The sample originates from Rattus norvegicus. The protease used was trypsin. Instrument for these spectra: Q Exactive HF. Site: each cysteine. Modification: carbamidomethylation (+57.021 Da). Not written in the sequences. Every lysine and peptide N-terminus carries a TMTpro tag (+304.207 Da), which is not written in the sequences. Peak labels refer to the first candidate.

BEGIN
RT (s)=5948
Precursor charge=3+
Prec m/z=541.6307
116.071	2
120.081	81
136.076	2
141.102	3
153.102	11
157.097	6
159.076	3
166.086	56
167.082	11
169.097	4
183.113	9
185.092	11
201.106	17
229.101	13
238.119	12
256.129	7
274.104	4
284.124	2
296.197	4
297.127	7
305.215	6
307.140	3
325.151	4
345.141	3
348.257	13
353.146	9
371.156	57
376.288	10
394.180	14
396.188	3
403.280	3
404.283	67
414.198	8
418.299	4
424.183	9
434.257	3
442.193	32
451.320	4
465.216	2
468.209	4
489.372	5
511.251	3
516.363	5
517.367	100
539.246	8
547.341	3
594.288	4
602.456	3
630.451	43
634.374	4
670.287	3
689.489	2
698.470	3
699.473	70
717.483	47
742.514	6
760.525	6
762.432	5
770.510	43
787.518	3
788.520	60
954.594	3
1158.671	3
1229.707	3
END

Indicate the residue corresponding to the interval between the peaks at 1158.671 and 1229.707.
They sit 71.036 apart, and that matches alanine (A) (residue mass 71.037).

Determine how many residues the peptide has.
Residues: 13.

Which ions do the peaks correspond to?
m/z 517.367: b2
m/z 120.081: imm. F
m/z 699.473: b4-H2O
m/z 404.283: b1
m/z 788.520: b5
m/z 371.156: internal PSAD
m/z 166.086: y1
m/z 717.483: b4
m/z 770.510: b5-H2O
m/z 630.451: b3
m/z 442.193: internal PSADA
m/z 201.106: internal PM-CO
m/z 394.180: y3
m/z 229.101: internal PM
m/z 238.119: internal SAP-H2O
m/z 185.092: internal PS
m/z 167.082: internal PS-H2O
m/z 376.288: a1
m/z 539.246: internal PSADAP
m/z 256.129: internal SAP
m/z 297.127: y2
m/z 760.525: a5
m/z 305.215: tag ion
m/z 157.097: internal PS-CO
m/z 489.372: a2
m/z 169.097: internal AP
m/z 274.104: internal SAD
m/z 602.456: a3
m/z 1158.671: b9
m/z 1229.707: b10
m/z 159.076: internal SA
m/z 141.102: internal AP-CO
m/z 345.141: internal SADA
m/z 954.594: b7-H2O
m/z 465.216: y4
m/z 284.124: internal DAP
m/z 689.489: a4

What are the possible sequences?
VIISAPSADAPMF
Assignment confidence: 99%

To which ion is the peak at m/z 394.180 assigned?
Assignment for m/z 394.180: y3, i.e. the last 3 residues (PMF), charge 1+.

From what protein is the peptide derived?
Glyceraldehyde-3-phosphate dehydrogenase (Gapdh, P04797), residues 117 to 129; number of other genes with the same peptide: 6.

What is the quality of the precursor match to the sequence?
The theoretical m/z is 541.6309, which gives an error of -0.5 ppm.